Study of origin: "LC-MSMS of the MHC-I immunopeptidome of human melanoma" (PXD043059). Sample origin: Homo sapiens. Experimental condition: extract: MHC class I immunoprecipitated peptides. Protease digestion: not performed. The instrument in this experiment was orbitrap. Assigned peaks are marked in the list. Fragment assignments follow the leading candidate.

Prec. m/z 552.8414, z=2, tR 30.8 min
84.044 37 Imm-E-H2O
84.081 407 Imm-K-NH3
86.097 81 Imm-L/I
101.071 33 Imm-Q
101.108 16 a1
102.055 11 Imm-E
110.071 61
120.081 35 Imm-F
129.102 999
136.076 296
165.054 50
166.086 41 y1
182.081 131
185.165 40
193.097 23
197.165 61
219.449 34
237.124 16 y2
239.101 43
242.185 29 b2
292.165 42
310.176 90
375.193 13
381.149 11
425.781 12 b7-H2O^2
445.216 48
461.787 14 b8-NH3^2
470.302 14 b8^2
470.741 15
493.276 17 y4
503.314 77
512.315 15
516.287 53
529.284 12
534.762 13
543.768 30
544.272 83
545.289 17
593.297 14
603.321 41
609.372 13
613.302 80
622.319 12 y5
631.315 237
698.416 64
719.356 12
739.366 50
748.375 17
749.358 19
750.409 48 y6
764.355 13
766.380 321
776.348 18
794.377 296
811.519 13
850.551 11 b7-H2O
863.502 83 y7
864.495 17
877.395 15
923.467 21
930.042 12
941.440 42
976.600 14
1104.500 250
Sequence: KIIKEKQAF
Match confidence: fairly high
Modified residues: none; Elemental formula: C52H89N13O13; Monoisotopic mass: 1103.6703 Da; Precursor error: -1.8 ppm; Matched intensity: 19%; Bonds covered: 6 of 8; Taxon: Homo sapiens; Precursor neutral mass: 1103.668 Da